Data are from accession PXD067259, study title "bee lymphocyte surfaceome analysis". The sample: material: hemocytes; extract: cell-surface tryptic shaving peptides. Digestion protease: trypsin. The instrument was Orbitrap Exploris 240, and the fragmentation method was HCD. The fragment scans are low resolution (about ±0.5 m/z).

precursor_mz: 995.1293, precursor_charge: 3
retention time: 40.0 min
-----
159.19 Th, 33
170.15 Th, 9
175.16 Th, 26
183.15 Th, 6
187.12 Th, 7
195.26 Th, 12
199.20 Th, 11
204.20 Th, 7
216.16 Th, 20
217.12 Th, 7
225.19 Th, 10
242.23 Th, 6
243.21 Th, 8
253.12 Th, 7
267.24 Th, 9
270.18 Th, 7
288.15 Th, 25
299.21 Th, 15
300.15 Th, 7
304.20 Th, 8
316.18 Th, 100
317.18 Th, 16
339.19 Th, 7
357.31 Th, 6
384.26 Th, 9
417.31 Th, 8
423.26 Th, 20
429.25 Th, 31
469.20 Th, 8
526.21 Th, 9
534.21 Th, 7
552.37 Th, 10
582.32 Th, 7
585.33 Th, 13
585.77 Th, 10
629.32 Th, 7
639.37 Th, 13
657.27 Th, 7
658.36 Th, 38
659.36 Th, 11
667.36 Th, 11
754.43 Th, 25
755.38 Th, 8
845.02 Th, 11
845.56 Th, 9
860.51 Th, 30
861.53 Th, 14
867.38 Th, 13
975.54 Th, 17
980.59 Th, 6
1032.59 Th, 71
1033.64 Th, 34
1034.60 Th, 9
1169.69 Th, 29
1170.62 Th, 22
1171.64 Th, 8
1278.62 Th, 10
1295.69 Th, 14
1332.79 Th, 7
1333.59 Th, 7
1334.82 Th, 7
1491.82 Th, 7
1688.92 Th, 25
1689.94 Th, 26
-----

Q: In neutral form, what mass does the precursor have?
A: Neutral mass: 2982.366 Da; formula: (m/z − 1.00728) × 3.

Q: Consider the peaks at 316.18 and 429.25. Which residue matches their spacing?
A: The match is leucine or isoleucine (L/I): gap 113.07, residue mass 113.08.

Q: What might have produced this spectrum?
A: WEIISDEHGIDPTGTYHGDSDLQLER
Chance of being right: 0.99

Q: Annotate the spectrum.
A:
159.19,imm(W)
175.16,y1
288.15,a2
304.20,y2
316.18,b2
417.31,y3
429.25,b3
534.21,b9 2+
585.33,y10 2+
629.32,b5
658.36,y5
659.36,y5 M+1
845.02,y15 2+
860.51,y7
861.53,y7 M+1
975.54,y8
1032.59,y9
1033.64,y9 M+1
1169.69,y10
1170.62,y10 M+1
1295.69,b11
1332.79,y11
1688.92,y15
1689.94,y15 M+1